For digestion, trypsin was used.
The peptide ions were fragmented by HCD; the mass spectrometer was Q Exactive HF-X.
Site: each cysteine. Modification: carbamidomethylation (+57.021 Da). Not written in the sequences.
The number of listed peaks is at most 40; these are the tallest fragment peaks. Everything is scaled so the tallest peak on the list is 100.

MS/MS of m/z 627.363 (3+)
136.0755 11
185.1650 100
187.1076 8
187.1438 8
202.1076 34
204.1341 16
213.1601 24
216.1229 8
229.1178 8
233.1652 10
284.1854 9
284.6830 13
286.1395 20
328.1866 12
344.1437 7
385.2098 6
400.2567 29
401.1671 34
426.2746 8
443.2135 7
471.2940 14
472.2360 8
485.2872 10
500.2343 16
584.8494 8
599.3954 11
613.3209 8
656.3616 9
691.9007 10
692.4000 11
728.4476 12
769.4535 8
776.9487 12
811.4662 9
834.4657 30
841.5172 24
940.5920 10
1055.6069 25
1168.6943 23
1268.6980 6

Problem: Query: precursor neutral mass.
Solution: 1879.067 Da, found by subtracting 1.00728 from the m/z and multiplying the difference by 3.

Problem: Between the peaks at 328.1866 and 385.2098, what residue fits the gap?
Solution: The difference is 57.0232, which corresponds to glycine (G), residue mass 57.0215.

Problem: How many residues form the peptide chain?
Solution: 18 residues in total.

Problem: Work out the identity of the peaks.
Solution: 204.1341: y2; 400.2567: y4; 471.2940: y5; 599.3954: y6; 841.5172: y8; 940.5920: y9; 1055.6069: y10; 1168.6943: y11; 584.8494: y11 2+; 691.9007: y13 2+; 776.9487: y15 2+; 834.4657: y16 2+; 213.1601: b2; 328.1866: b3; 385.2098: b4; 613.3209: b6; 187.1076: y2-NH3; 185.1650: a2; 229.1178: int. ID; 286.1395: int. IDG; 401.1671: int. DGLD; 443.2135: int. DVLD; 692.4000: y13 2+ isotope

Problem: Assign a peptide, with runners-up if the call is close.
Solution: VIDGLDVLDVIEKAPVGK
Est. probability: 99%
Also possible: none close

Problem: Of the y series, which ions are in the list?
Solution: y2, y4, y5, y6, y8, y9, y10, y11, y13, y15 and y16.

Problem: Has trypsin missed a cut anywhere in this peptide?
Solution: No cut occurred after K13, so the count is 1.

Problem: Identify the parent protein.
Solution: Peptidyl-prolyl cis-trans isomerase (Esi_0003_0205, D7FW34), residues 121 to 138.